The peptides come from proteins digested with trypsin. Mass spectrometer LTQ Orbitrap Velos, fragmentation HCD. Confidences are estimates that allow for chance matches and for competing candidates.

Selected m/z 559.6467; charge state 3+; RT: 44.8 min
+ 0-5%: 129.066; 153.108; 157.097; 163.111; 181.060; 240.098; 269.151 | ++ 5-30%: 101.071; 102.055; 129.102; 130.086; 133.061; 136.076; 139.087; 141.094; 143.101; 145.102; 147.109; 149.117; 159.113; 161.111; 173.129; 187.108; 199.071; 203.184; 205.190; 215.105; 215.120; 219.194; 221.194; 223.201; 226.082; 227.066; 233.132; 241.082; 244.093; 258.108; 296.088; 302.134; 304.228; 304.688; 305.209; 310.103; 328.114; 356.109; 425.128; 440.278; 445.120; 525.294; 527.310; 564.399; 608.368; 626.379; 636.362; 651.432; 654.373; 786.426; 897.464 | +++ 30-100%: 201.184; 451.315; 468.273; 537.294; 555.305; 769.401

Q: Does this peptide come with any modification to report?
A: Yes, specifically an iTRAQ 8-plex tag on the N-terminus and an iTRAQ 8-plex tag on K9.

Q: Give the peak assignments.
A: [(451.32, "y1"), (564.40, "y2"), (651.43, "y3"), (468.27, "b1"), (555.31, "b2"), (654.37, "b3"), (769.40, "b4"), (897.46, "b5"), (537.29, "b2-H2O"), (636.36, "b3-H2O"), (440.28, "a1"), (527.31, "a2"), (626.38, "a3"), (159.11, "int. SV-CO"), (187.11, "int. SV"), (215.11, "int. VD"), (240.10, "int. QE-H2O"), (244.09, "int. DQ"), (258.11, "int. QE"), (302.13, "int. SVD"), (101.07, "immonium Q"), (102.06, "immonium E"), (136.08, "immonium Y"), (305.21, "tag ion")]

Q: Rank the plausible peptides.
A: [iTRAQ8plex]-YSVDQESLK[iTRAQ8plex]
Reliability: 99%

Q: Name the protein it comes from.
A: Neurolysin, mitochondrial (Nln, P42676, Rattus norvegicus), residues 373 to 381.

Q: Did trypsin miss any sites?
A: The peptide contains none.

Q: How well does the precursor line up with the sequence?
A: The calculated m/z comes out at 559.6487, for an error of -3.5 ppm.